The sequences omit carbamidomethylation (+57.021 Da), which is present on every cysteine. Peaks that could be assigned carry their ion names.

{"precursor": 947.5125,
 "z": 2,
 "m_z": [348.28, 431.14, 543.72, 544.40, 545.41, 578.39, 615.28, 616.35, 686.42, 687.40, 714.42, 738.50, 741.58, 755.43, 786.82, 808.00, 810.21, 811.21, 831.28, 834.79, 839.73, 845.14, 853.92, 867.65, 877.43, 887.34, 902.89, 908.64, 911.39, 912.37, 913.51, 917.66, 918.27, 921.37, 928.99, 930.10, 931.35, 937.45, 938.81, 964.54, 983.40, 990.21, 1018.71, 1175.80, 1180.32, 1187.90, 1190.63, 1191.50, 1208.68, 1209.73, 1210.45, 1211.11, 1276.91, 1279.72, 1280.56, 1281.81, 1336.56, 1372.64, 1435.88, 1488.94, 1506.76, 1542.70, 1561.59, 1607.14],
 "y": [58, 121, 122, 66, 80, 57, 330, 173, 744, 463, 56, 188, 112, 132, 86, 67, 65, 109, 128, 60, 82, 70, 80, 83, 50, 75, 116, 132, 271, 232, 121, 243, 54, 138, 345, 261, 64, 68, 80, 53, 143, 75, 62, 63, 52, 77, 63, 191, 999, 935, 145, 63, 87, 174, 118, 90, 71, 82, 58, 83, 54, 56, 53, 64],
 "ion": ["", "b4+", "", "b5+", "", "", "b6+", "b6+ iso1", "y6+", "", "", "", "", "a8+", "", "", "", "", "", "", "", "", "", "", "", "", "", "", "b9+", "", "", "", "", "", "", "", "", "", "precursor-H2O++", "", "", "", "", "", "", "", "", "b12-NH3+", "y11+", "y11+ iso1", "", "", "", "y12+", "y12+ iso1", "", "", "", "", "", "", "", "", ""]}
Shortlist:
#1 (+42.01)-TSEAIAAPQPTVPETVLK	90%
Mods: acetylation on the N-terminus; Precursor error: +0.5 ppm; Matched intensity: 45%; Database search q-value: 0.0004; Taxon: Ceratopteris richardii; Observed mass: 1893.010 Da; Order taken from the database: T1-A4, P8-Q9, P10-V12, P13-K18

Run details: Organism(s): Ceratopteris richardii. Conditions of this sample: run type: fraction series; material: frond extract; extract: native extract, size exclusion chromatography. Proteolytic enzyme: trypsin. Acquisition instrument: Orbitrap Fusion. MS2 resolution: low (0.5 m/z tolerance).